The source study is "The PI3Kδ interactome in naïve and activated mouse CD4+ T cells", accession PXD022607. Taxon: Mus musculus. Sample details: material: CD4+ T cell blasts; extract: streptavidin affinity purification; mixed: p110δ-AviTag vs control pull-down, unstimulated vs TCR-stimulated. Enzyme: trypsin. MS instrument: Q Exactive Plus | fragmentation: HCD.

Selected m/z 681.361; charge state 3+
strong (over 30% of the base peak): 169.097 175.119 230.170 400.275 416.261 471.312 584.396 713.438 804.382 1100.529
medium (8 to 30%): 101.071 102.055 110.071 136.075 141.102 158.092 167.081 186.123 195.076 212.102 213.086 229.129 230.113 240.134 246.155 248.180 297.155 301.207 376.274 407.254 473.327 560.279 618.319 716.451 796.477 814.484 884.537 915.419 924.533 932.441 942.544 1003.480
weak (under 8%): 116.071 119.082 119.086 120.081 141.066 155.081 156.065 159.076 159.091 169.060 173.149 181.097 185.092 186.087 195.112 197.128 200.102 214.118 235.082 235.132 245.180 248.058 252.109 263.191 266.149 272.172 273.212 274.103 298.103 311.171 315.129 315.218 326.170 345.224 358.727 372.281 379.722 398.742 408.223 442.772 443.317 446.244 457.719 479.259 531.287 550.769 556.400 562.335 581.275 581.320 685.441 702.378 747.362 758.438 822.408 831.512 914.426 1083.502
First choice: [TMT6plex]-AVAIETQPAQGESDAVAR
Estimated probability: 99%
Other candidates: none close
Modified residues: a TMT 6/10/11-plex tag on the N-terminus | Elemental formula: C83[13C]4H145N24[15N]O31 | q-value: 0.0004 | Neutral mass: 2041.061 Da | Order not shown by the fragments: none
Ion assignments:
101.071,Q immonium
102.055,E immonium
141.102,internal PA-28
158.092,y1-17
169.097,internal PA
175.119,y1
186.087,internal QG
200.102,internal AQ
212.102,internal TQ-18
229.129,y2-17
230.113,internal TQ
230.170,intact tag
246.155,y2
266.149,y5^2
273.212,a1
274.103,internal GES
297.155,internal QPA
301.207,b1
315.129,internal QGE
345.224,y3
372.281,a2
400.275,b2
416.261,y4
443.317,a3
457.719,y9-18^2
471.312,b3
531.287,y5
550.769,y11^2
556.400,a4
584.396,b4
618.319,y6
685.441,a5
713.438,b5
747.362,y7
796.477,b6-18
804.382,y8
814.484,b6
914.426,y9-18
915.419,y9-17
924.533,b7-18
932.441,y9
942.544,b7
1003.480,y10
1083.502,y11-17
1100.529,y11